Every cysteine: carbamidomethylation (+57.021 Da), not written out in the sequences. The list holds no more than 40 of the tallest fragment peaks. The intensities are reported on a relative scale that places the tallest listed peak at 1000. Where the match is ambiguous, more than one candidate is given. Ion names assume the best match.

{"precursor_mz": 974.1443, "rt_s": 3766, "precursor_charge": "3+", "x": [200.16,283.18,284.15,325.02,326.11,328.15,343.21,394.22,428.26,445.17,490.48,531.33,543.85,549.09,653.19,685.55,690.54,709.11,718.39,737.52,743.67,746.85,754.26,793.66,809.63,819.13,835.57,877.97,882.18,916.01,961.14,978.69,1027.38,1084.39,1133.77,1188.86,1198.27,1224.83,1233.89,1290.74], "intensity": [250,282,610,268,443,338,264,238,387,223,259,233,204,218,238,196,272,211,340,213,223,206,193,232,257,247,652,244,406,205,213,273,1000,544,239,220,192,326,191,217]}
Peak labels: b4-H2O = 325.02, b4-NH3 = 326.11, b7^2 = 328.15, b4 = 343.21, a5 = 428.26, y5 = 531.33, b8 = 754.26, y15^2 = 877.97, y18^2 = 978.69, y19^2 = 1027.38, y20^2 = 1084.39, y21^2 = 1133.77, y11 = 1290.74
Best match: GNNGIAQVNPSGGSTYLNNYRPDSPSLK [strong]
Chemical formula: C124H194N38O44
Cleavages seen: 8 of 27
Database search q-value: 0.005
Source protein: Extracellular metalloproteinase (FOXG_16612, A0A0J9W8R9)
Protein positions: 291-318
Precursor neutral mass: 2919.411 Da
Order taken from the database: G1-G4, I5-Q7, S11-G13, S14-L17, N18-D23, S24-K28

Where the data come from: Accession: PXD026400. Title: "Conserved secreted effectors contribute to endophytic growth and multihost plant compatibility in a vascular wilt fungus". Biological source: Fusarium oxysporum f. sp. lycopersici 4287. Enzymatic digestion was performed using trypsin. Instrument: LTQ Orbitrap Elite. Fragment m/z values are accurate only to about 0.5.